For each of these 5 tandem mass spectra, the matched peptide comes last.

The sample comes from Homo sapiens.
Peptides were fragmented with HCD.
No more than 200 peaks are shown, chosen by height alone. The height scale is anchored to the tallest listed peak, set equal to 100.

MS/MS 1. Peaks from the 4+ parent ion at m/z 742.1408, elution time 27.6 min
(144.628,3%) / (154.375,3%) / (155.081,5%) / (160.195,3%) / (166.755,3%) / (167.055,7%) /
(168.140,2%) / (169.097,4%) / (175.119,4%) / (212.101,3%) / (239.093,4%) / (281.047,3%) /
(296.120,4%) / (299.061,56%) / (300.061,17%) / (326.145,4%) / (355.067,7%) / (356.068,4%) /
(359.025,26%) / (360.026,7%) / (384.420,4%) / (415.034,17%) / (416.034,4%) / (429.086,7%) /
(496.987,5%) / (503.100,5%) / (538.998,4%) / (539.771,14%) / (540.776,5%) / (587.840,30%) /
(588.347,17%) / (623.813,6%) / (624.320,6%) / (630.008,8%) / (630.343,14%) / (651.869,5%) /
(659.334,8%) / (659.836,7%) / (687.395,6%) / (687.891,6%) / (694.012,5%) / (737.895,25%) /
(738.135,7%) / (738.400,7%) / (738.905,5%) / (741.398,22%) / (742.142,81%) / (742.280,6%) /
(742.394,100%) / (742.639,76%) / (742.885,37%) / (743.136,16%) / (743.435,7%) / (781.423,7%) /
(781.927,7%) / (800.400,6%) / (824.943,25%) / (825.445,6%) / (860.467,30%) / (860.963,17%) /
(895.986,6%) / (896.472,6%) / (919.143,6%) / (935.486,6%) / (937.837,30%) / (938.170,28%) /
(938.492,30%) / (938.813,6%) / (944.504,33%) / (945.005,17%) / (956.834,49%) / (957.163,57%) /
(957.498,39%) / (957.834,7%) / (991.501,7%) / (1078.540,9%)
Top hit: PGGGGGPVRAGGASPAASSTAQPPTQHRLVAR [90%]
Mass error: -1.7 ppm
Matched intensity: 71%
Backbone bonds with an ion: 14 of 31
Peaks accounted for: 155.081 b2 | 169.097 internal PA | 175.119 y1 | 212.101 b3 | 326.145 b5 | 539.771 b14++ | 587.840 y10++ | 588.347 y10++ M+1 | 623.813 b16++ | 624.320 b16++ M+1 | 630.008 y18+++ | 630.343 y18+++ M+1 | 651.869 y11++ | 659.334 b17++ | 659.836 b17++ M+1 | 687.395 y12++ | 687.891 y12++ M+1 | 737.895 parent-NH3++++ | 742.142 parent++++ | 742.394 parent++++ M+1 | 742.639 parent++++ M+2 | 742.885 parent++++ M+3 | 781.423 y14++ | 781.927 y14++ M+1 | 824.943 y15++ | 825.445 y15++ M+1 | 860.467 y16++ | 860.963 y16++ M+1 | 895.986 y17++ | 937.837 y30+++ | 938.170 y30+++ M+1 | 944.504 y18++ | 945.005 y18++ M+1 | 956.834 y31+++ | 957.163 y31+++ M+1 | 957.498 y31+++ M+2 | 957.834 y31+++ M+3 | 991.501 b13 | 1078.540 b14

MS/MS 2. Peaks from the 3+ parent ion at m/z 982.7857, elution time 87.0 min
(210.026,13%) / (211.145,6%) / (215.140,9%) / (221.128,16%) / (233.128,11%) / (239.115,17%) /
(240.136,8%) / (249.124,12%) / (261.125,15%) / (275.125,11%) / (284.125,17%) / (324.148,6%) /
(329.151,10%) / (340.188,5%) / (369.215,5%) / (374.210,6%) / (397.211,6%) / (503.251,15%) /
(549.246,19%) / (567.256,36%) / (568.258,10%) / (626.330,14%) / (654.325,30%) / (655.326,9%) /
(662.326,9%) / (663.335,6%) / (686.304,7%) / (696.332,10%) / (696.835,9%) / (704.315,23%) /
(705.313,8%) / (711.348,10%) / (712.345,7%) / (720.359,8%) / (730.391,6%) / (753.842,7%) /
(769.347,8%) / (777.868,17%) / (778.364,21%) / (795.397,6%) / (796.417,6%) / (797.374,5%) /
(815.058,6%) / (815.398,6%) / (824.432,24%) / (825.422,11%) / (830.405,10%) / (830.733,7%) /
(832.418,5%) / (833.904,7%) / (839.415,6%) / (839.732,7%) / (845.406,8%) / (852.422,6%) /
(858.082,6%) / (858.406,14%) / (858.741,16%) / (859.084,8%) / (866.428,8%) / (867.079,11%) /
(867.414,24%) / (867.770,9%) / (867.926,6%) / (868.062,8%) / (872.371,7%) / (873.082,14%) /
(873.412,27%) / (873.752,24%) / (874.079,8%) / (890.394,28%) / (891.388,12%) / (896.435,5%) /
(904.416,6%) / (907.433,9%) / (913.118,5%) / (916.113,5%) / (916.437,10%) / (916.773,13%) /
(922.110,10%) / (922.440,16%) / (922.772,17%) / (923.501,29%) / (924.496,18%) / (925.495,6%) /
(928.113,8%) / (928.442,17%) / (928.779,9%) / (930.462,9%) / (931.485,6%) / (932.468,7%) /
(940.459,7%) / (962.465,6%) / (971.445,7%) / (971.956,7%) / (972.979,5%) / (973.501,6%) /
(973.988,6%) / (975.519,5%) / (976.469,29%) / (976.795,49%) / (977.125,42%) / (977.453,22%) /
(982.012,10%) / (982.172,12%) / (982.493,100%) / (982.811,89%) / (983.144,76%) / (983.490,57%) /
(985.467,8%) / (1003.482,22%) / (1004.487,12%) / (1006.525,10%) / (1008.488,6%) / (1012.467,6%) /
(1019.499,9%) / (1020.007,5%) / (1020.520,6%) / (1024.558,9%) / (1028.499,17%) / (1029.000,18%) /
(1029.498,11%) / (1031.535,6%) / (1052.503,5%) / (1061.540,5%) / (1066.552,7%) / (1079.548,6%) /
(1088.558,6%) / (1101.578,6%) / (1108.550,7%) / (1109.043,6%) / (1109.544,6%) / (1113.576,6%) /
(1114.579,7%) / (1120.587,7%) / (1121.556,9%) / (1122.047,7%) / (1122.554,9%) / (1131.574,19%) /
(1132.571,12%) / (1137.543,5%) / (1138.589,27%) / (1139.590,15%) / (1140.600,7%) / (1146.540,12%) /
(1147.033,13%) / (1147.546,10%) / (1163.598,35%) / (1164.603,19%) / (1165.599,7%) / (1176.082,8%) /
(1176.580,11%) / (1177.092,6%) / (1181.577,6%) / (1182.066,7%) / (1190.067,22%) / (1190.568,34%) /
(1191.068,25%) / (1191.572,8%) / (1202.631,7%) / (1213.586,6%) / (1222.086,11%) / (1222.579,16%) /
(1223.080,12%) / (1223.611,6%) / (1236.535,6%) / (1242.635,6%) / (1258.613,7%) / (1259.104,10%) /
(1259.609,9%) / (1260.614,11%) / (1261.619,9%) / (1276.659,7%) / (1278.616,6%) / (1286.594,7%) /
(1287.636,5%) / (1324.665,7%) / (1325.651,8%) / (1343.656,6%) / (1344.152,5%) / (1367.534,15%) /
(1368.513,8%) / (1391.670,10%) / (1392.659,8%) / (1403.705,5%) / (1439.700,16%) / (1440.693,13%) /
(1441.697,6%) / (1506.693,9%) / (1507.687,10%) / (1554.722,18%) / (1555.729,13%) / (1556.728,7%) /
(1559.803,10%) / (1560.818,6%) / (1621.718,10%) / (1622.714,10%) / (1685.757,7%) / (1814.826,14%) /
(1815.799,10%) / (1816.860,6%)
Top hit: YPIEHGIITNWDDMEKIWHHTFY at M+1 [90%]
Matched intensity: 47%
Backbone bonds with an ion: 18 of 22
Peaks accounted for: 211.145 internal PI | 215.140 internal IT | 221.128 internal TF-CO | 233.128 a2 | 239.115 internal HT | 249.124 internal TF | 261.125 b2 | 275.125 y4-H2O++ | 324.148 internal WH | 329.151 y2 | 340.188 internal PIE | 374.210 b3 | 503.251 b4 | 549.246 y4-H2O | 567.256 y4 | 568.258 y4 M+1 | 654.325 b11-NH3++ | 686.304 y5-H2O | 696.332 y10++ | 696.835 y10++ M+1 | 704.315 y5 | 705.313 y5 M+1 | 711.348 b12-H2O++ | 720.359 b12++ | 753.842 y11++ | 769.347 b13-NH3++ | 777.868 b13++ | 778.364 b13++ M+1 | 872.371 y6-H2O | 890.394 y6 | 904.416 y13++ | 923.501 b8 | 928.113 y22+++ | 928.442 y22+++ M+1 | 928.779 y22+++ M+2 | 976.469 parent-H2O+++ | 976.795 parent-H2O+++ M+1 | 977.125 parent-H2O+++ M+2 | 977.453 parent-H2O+++ M+3 | 985.467 y7-H2O | 1003.482 y7 | 1004.487 y7 M+1 | 1006.525 b9-H2O | 1019.499 b17-H2O++ | 1020.007 b17-H2O++ M+1 | 1024.558 b9 | 1028.499 b17++ | 1029.000 b17++ M+1 | 1029.498 b17++ M+2 | 1113.576 y8-H2O | 1114.579 y8-H2O M+1 | 1120.587 b10-H2O | 1121.556 b18++ | 1131.574 y8 | 1132.571 y8 M+1 | 1138.589 b10 | 1139.590 b10 M+1 | 1140.600 b10 M+2 | 1181.577 b19-NH3++ | 1190.067 b19++ | 1190.568 b19++ M+1 | 1191.068 b19++ M+2 | 1191.572 b19++ M+3 | 1222.086 y19++ | 1222.579 y19++ M+1 | 1223.080 y19++ M+2 | 1258.613 b20++ | 1259.104 b20++ M+1 | 1259.609 b20++ M+2 | 1260.614 y9 | 1261.619 y9 M+1 | 1286.594 y20++ | 1324.665 b11 | 1391.670 y10 | 1439.700 b12 | 1440.693 b12 M+1 | 1441.697 b12 M+2 | 1506.693 y11 | 1507.687 y11 M+1 | 1554.722 b13 | 1555.729 b13 M+1 | 1556.728 b13 M+2 | 1621.718 y12 | 1622.714 y12 M+1 | 1685.757 b14 | 1814.826 b15

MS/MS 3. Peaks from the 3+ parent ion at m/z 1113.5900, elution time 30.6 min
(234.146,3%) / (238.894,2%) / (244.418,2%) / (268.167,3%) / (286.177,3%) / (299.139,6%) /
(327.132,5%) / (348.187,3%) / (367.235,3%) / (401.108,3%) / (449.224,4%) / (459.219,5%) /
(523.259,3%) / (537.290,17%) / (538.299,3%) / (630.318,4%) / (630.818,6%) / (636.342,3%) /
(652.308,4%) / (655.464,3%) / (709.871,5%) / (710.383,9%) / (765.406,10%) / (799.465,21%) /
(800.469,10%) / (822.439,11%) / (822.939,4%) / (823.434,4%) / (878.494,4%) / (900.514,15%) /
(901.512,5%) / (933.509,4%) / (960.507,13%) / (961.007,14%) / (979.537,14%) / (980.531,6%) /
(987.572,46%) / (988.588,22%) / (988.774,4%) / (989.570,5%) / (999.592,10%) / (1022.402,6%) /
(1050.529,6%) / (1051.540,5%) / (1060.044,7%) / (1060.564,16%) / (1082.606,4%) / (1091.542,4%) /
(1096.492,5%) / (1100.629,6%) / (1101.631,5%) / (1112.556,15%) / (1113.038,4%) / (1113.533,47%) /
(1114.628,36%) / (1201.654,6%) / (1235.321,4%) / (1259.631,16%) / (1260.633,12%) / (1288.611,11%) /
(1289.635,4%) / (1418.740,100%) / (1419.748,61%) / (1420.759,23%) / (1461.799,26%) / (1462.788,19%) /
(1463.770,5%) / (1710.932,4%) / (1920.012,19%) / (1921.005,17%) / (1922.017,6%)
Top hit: [+42.0106]-EAQRIAESNHIKLSGSNPYTTVTPQIINSK [90%]
Mass error: +6.4 ppm
Matched intensity: 23%
Backbone bonds with an ion: 8 of 29
Peaks accounted for: 234.146 y2 | 348.187 y3 | 710.383 b12++ | 799.465 y7 | 800.469 y7 M+1 | 900.514 y8 | 901.512 y8 M+1 | 960.507 y18++ | 961.007 y18++ M+1 | 999.592 y9 | 1082.606 y10-H2O | 1100.629 y10 | 1101.631 y10 M+1 | 1461.799 y13 | 1920.012 y18 | 1921.005 y18 M+1 | 1922.017 y18 M+2

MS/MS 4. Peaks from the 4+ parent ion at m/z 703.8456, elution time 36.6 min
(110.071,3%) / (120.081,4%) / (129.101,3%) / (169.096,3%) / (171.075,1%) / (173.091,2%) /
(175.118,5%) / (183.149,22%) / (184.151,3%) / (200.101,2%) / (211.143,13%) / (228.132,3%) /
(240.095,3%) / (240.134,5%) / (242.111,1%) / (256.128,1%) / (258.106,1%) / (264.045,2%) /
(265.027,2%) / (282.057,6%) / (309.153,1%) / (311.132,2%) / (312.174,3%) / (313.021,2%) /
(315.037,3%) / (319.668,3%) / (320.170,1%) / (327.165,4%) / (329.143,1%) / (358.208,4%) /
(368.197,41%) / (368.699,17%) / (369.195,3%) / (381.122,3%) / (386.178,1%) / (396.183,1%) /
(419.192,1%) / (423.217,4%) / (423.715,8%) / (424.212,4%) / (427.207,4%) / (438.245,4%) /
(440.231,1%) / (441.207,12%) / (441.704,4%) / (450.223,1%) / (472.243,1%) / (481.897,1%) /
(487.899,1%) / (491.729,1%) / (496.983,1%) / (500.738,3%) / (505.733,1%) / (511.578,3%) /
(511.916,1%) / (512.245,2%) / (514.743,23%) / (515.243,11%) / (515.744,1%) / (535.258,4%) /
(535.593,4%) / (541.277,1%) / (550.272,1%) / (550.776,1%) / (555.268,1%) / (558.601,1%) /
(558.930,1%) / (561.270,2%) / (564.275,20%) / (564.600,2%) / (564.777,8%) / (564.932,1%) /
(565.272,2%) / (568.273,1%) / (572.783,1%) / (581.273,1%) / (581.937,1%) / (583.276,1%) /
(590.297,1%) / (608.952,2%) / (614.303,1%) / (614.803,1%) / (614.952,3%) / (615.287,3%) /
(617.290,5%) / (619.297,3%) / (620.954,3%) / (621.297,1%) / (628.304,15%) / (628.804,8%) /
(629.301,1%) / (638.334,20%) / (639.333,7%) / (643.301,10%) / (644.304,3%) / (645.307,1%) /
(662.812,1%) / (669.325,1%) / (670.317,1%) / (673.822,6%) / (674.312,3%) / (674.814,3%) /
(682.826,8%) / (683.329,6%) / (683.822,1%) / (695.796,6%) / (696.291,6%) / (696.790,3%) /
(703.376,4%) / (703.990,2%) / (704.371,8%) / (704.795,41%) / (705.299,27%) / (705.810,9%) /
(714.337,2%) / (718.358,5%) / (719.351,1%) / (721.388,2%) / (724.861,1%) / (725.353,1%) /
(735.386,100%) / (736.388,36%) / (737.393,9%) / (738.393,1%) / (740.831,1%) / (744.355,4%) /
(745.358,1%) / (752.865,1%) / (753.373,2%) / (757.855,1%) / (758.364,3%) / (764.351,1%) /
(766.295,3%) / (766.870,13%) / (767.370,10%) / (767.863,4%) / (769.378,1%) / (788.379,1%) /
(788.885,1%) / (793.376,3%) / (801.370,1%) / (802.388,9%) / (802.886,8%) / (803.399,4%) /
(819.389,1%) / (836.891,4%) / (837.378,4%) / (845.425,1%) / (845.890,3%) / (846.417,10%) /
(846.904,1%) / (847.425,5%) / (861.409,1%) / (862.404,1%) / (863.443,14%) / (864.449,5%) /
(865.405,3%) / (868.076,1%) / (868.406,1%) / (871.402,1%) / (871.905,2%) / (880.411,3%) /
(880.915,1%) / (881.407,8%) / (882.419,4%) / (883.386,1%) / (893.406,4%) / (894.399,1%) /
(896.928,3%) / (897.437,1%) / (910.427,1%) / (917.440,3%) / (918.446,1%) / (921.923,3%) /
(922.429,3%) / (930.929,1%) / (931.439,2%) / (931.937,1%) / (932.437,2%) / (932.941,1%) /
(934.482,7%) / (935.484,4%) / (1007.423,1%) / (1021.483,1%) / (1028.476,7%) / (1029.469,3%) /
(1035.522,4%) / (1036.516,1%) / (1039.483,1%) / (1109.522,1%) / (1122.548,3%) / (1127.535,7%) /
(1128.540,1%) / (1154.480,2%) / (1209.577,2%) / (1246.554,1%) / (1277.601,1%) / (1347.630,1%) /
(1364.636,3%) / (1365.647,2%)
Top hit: [+43.0058]-KDPGGGGGPVRAGGASPAASSTAQPPTQHR [90%]
Mass error: -8.1 ppm
Matched intensity: 56%
Backbone bonds with an ion: 19 of 29
Peaks accounted for: 110.071 H immonium | 169.096 internal PA | 173.091 internal TA | 175.118 y1 | 200.101 internal AQ | 240.134 internal PAA | 256.128 internal ASP | 309.153 internal PTQ-H2O | 312.174 y2 | 319.668 y5++ | 320.170 y5++ M+1 | 327.165 internal PTQ | 368.197 y6++ | 368.699 y6++ M+1 | 423.217 y7-H2O++ | 423.715 y7-NH3++ | 424.212 internal QPPT | 440.231 y3 | 441.207 b4 | 487.899 b17+++ | 511.578 b18+++ | 511.916 b18+++ M+1 | 515.243 internal PAASST | 535.258 b19+++ | 535.593 b19+++ M+1 | 541.277 y4 | 555.268 y17+++ | 561.270 internal PPTQH | 564.275 b20+++ | 621.297 y5-NH3 | 638.334 y5 | 639.333 y5 M+1 | 673.822 b16-H2O++ | 674.312 b16-NH3++ | 674.814 b16-NH3++ M+1 | 682.826 b16++ | 683.329 b16++ M+1 | 718.358 y6-NH3 | 724.861 y14++ | 735.386 y6 | 736.388 y6 M+1 | 737.393 y6 M+2 | 738.393 y6 M+3 | 753.373 y24+++ | 757.855 b18-H2O++ | 758.364 b18-NH3++ | 766.870 b18++ | 767.370 b18++ M+1 | 793.376 b19-H2O++ | 802.388 b19++ | 802.886 b19++ M+1 | 836.891 b20-H2O++ | 837.378 b20-NH3++ | 845.425 y7-H2O | 845.890 b20++ | 846.417 y7-NH3 | 847.425 y7-NH3 M+1 | 863.443 y7 | 864.449 y7 M+1 | 865.405 b10 | 880.411 b21-H2O++ | 880.915 b21-H2O++ M+1 | 917.440 y8-NH3 | 918.446 y8-NH3 M+1 | 930.929 b22-H2O++ | 931.439 b22-NH3++ | 931.937 b22-NH3++ M+1 | 932.437 b22-NH3++ M+2 | 932.941 b22-NH3++ M+3 | 934.482 y8 | 935.484 y8 M+1 | 1035.522 y9 | 1039.483 b24++ | 1122.548 y10 | 1127.535 b26-H2O++ | 1209.577 y11 | 1277.601 b15 | 1347.630 b16-NH3 | 1364.636 b16 | 1365.647 b16 M+1

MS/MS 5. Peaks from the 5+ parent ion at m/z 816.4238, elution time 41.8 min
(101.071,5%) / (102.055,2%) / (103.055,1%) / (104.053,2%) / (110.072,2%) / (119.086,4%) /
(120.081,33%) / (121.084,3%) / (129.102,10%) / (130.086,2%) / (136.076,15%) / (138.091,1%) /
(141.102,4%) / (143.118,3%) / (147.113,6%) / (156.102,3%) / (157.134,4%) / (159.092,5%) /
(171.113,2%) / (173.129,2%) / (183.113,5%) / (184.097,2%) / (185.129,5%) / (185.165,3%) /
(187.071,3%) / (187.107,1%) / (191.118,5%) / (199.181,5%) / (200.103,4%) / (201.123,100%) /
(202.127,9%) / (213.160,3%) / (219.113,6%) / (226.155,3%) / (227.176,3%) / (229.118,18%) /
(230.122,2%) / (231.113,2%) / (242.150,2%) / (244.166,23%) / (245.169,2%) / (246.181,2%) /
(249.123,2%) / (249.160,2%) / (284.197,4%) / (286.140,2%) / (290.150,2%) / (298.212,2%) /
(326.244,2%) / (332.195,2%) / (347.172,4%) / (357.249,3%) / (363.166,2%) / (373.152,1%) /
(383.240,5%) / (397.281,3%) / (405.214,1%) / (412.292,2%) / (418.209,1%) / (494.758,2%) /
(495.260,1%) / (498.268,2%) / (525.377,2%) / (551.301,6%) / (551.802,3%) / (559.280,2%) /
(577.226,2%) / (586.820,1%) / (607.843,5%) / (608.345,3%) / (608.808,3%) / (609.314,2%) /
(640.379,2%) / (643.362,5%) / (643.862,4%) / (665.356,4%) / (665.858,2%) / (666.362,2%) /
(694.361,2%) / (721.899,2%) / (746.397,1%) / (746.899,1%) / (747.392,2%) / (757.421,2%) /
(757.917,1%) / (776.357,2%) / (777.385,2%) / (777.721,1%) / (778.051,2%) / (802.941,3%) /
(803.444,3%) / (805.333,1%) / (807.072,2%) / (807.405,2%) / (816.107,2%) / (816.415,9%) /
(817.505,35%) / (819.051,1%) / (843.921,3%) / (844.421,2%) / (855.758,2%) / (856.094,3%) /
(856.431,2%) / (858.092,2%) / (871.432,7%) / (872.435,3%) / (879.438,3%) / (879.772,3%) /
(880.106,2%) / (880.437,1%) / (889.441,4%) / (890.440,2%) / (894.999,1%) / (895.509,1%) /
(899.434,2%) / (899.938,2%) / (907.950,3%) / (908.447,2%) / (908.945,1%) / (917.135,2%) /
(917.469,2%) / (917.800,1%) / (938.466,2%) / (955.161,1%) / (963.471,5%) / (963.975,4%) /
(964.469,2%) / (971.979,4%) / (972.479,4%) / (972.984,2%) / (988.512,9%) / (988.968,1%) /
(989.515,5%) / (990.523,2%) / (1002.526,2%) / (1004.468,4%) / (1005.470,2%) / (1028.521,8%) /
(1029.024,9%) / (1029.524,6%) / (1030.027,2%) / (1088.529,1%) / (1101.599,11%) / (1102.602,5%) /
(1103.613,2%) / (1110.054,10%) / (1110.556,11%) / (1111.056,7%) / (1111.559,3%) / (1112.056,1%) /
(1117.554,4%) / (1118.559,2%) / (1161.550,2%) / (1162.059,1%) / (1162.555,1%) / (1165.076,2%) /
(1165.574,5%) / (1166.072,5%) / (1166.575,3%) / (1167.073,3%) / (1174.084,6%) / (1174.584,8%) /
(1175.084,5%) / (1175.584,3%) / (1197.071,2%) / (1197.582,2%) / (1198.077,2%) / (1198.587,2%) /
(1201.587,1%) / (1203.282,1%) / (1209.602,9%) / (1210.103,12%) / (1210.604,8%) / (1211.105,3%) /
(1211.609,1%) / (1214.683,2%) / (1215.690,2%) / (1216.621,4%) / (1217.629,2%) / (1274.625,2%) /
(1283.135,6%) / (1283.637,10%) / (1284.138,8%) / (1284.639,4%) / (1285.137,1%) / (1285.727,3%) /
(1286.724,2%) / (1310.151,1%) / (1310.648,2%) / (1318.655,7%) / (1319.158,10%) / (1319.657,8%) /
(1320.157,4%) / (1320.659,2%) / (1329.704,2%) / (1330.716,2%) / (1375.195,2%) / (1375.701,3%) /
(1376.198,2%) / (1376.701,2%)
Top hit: DLGEENFKALVLIAFAQYLQQC[+57.0215]PFEDHVKLVNEVT [90%]
Mass error: +6.6 ppm
Matched intensity: 66%
Backbone bonds with an ion: 16 of 34
Peaks accounted for: 101.071 Q immonium | 102.055 y1-H2O | 110.072 H immonium | 120.081 F immonium | 121.084 F immonium M+1 | 136.076 Y immonium | 143.118 internal LG-CO | 157.134 internal AL-CO | 171.113 internal LG | 185.129 internal AL | 185.165 internal LV-CO | 187.071 internal GE | 191.118 internal AF-CO | 199.181 internal LI-CO | 200.103 internal AQ | 201.123 a2 | 202.127 a2 M+1 | 213.160 internal LV | 219.113 internal AF | 227.176 internal LI | 229.118 b2 | 230.122 b2 M+1 | 242.150 internal LQ | 284.197 internal ALV | 286.140 b3 | 290.150 internal AFA | 298.212 internal LIA | 326.244 internal LVL | 347.172 internal FAQ | 363.166 internal AQY | 397.281 internal ALVL | 405.214 internal QYL | 412.292 internal KALV | 418.209 internal AFAQ | 559.280 b10++ | 608.808 b11++ | 609.314 b11++ M+1 | 665.356 b12++ | 665.858 b12++ M+1 | 666.362 b12++ M+2 | 721.899 b13++ | 757.421 b14++ | 757.917 b14++ M+1 | 805.333 b7 | 843.921 y14++ | 844.421 y14++ M+1 | 855.758 y21+++ | 856.094 y21+++ M+1 | 856.431 y21+++ M+2 | 879.438 y22+++ | 879.772 y22+++ M+1 | 880.106 y22+++ M+2 | 880.437 y22+++ M+3 | 899.434 y15-NH3++ | 899.938 y15-NH3++ M+1 | 907.950 y15++ | 908.447 y15++ M+1 | 908.945 y15++ M+2 | 917.135 y23+++ | 917.469 y23+++ M+1 | 917.800 y23+++ M+2 | 963.471 y16-NH3++ | 963.975 y16-NH3++ M+1 | 964.469 y16-NH3++ M+2 | 971.979 y16++ | 972.479 y16++ M+1 | 972.984 y16++ M+2 | 1004.468 b9 | 1005.470 b9 M+1 | 1028.521 y17++ | 1029.024 y17++ M+1 | 1029.524 y17++ M+2 | 1030.027 y17++ M+3 | 1110.054 y18++ | 1110.556 y18++ M+1 | 1111.056 y18++ M+2 | 1111.559 y18++ M+3 | 1117.554 b10 | 1118.559 b10 M+1 | 1165.076 y19-H2O++ | 1165.574 y19-NH3++ | 1166.072 y19-NH3++ M+1 | 1166.575 y19-NH3++ M+2 | 1167.073 y19-NH3++ M+3 | 1174.084 y19++ | 1174.584 y19++ M+1 | 1175.084 y19++ M+2 | 1175.584 y19++ M+3 | 1209.602 y20++ | 1210.103 y20++ M+1 | 1210.604 y20++ M+2 | 1211.105 y20++ M+3 | 1216.621 b11 | 1217.629 b11 M+1 | 1274.625 y21-NH3++ | 1283.135 y21++ | 1283.637 y21++ M+1 | 1284.138 y21++ M+2 | 1284.639 y21++ M+3 | 1310.151 y22-NH3++ | 1310.648 y22-NH3++ M+1 | 1318.655 y22++ | 1319.158 y22++ M+1 | 1319.657 y22++ M+2 | 1320.157 y22++ M+3 | 1329.704 b12 | 1330.716 b12 M+1 | 1375.195 y23++ | 1375.701 y23++ M+1 | 1376.198 y23++ M+2 | 1376.701 y23++ M+3